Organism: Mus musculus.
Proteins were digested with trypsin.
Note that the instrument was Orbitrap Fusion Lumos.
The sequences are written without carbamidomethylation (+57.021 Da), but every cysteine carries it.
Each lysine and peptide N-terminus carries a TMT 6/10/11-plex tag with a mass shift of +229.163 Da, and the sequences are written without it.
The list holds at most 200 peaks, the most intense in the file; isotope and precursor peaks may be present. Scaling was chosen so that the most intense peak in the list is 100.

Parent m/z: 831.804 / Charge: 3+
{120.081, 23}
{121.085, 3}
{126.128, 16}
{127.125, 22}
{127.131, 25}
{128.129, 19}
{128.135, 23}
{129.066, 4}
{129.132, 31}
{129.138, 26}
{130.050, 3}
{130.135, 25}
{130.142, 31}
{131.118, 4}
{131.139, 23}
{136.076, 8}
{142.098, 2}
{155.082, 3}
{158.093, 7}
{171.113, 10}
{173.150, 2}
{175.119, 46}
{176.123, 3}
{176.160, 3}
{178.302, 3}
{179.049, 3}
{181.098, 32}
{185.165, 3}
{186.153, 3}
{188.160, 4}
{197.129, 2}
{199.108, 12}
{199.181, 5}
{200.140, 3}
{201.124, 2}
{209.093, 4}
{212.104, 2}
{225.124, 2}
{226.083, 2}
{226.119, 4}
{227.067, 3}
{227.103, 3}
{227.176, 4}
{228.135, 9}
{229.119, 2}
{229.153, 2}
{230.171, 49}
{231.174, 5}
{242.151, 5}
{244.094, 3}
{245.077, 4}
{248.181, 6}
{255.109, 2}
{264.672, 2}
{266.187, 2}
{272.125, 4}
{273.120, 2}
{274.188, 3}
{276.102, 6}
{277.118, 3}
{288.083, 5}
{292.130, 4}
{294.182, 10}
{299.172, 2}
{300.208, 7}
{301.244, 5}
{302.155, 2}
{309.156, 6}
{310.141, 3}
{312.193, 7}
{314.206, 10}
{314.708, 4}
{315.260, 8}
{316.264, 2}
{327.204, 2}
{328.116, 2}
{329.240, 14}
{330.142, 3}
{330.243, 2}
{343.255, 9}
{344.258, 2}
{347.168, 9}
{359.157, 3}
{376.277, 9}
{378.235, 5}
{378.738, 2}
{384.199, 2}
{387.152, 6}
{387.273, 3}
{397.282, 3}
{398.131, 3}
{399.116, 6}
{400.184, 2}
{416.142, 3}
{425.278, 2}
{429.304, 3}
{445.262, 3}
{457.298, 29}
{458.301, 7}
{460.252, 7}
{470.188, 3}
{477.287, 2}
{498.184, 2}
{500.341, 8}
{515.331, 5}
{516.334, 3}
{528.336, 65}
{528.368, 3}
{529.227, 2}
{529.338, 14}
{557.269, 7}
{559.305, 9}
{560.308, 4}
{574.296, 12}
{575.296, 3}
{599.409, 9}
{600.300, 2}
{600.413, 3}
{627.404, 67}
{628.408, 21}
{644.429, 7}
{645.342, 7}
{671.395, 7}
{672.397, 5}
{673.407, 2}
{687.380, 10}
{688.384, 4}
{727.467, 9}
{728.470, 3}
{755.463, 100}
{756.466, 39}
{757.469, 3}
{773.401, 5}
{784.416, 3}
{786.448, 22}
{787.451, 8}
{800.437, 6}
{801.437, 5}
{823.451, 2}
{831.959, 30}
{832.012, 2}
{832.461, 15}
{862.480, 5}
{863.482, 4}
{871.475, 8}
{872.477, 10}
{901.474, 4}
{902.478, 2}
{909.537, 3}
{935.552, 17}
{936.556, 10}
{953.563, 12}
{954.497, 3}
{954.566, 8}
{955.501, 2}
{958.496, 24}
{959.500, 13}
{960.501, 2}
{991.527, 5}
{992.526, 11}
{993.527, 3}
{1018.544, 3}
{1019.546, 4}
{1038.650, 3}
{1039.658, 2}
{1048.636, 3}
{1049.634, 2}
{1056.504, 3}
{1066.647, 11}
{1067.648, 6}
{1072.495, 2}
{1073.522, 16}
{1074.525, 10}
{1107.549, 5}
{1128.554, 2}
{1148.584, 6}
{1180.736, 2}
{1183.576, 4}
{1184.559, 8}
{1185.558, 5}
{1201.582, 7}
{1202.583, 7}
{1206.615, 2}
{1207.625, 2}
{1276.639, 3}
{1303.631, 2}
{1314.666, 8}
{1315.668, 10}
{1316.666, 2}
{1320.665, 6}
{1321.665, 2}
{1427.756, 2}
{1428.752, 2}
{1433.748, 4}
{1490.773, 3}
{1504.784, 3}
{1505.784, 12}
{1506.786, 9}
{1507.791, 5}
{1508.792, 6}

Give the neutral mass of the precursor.
2492.390 Da, the result of (m/z minus 1.00728) times 3.

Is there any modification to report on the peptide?
Modifications to report: none.

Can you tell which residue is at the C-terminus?
Arginine (R)

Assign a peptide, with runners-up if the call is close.
VQAVQPTLILQDGDVINLGDR 99%

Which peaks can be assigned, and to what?
reporter at 126.128 | reporter at 127.125 | reporter at 127.131 | reporter at 128.129 | reporter at 128.135 | reporter at 129.132 | reporter at 129.138 | reporter at 130.135 | reporter at 130.142 | reporter at 131.139 | y1-NH3 at 158.093 | AV internal at 171.113 | y1 at 175.119 | y1 isotope at 176.123 | PT-H2O internal at 181.098 | PT internal at 199.108 | LI-CO internal at 199.181 | VQ-CO internal at 200.140 | QP internal at 226.119 | LI internal at 227.176 | VQ internal at 228.135 | whole tag at 230.171 | whole tag isotope at 231.174 | LQ internal at 242.151 | QD internal at 244.094 | GDV internal at 272.125 | y2-NH3 at 273.120 | DGD internal at 288.083 | PTL-H2O internal at 294.182 | QAV internal at 299.172 | a1 at 301.244 | PTL internal at 312.193 | VIN internal at 327.204 | b1 at 329.240 | y3-NH3 at 330.142 | b1 isotope at 330.243 | y3 at 347.168 | DGDV internal at 387.152 | NLGD internal at 400.184 | QDGD internal at 416.142 | PTLI internal at 425.278 | a2 at 429.304 | b2 at 457.298 | b2 isotope at 458.301 | y4 at 460.252 | a3 at 500.341 | b3 at 528.336 | b3 isotope at 529.338 | y5-NH3 at 557.269 | y5 at 574.296 | y5 isotope at 575.296 | a4 at 599.409 | a4 isotope at 600.413 | b4 at 627.404 | b4 isotope at 628.408 | y6 at 687.380 | y6 isotope at 688.384 | a5 at 727.467 | a5 isotope at 728.470 | b5 at 755.463 | b5 isotope at 756.466 | b5 2nd isotope at 757.469 | y7 at 786.448 | y7 isotope at 787.451 | y8 at 901.474 | y8 isotope at 902.478 | b7-H2O at 935.552 | b7-H2O isotope at 936.556 | b7 at 953.563 | b7 isotope at 954.566 | y9 at 958.496 | y9 isotope at 959.500 | y9 2nd isotope at 960.501 | a8 at 1038.650 | a8 isotope at 1039.658 | b8-H2O at 1048.636 | b8-H2O isotope at 1049.634 | y10-NH3 at 1056.504 | b8 at 1066.647 | b8 isotope at 1067.648 | y10 at 1073.522 | y10 isotope at 1074.525 | y11-H2O at 1183.576 | y11-NH3 at 1184.559 | y11-NH3 isotope at 1185.558 | y11 at 1201.582 | y11 isotope at 1202.583 | y12 at 1314.666 | y12 isotope at 1315.668 | y12 2nd isotope at 1316.666 | y13 at 1427.756 | y13 isotope at 1428.752
Probable co-eluting peptide: SVNDQPSGNLPFLKPDDIQYFDK, 4+, precursor 831.95. Ions: y1 at 376.277 | b4 at 645.342 | b5 at 773.401 | y4 at 801.437 | b9 at 1128.554